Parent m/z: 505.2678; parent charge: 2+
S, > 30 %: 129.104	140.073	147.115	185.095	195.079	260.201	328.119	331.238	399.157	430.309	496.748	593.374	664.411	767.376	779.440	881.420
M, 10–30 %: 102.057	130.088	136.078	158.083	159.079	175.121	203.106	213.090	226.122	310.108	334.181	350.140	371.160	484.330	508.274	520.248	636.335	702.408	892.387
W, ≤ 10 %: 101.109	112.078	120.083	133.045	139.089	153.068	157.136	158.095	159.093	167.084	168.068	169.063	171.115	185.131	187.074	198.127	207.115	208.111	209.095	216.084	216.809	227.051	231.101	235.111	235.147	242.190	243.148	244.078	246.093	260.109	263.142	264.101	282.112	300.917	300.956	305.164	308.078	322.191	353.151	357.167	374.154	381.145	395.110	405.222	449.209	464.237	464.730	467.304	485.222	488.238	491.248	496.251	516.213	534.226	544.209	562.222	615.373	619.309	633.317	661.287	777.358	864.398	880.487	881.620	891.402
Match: ETDAYVALK
Confidence in the match: 90%
PTMs: none
Elemental formula: C45H72N10O16
Monoisotopic mass: 1008.5128 Da
Mass error: +8.2 ppm
Explained intensity: 47%
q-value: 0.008
Matched peaks: 129.104 is y1-18; 593.374 is y5; 331.238 is y3; 430.309 is y4; 328.119 is b3-18; 147.115 is y1; 779.440 is y7; 399.157 is b4-18; 664.411 is y6; 260.201 is y2; 334.181 is internal-AYV; 213.090 is b2-18; 136.078 is Imm-Y; 130.088 is y1-17; 203.106 is a2; 350.140 is internal-DAY; 102.057 is a1; 562.222 is b5-18; 449.209 is internal-DAYV; 101.109 is Imm-K; 242.190 is y2-18; 231.101 is b2; 880.487 is y8; 661.287 is b6-18
Likely also present: C[+57.0215]M[+15.9949]SMPLVR/2 at m/z 505.24, with 175.121 is y1; 308.078 is b2; 395.110 is b3; 484.330 is y4; 615.373 is y5; 702.408 is y6

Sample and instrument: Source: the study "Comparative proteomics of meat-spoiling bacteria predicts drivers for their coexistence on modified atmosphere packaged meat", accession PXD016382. Recorded for this sample: material: bacterial cells; medium: meat simulation medium; time: exponential growth phase. The protease used was trypsin. Run on Q Exactive HF-X, fragmented with HCD.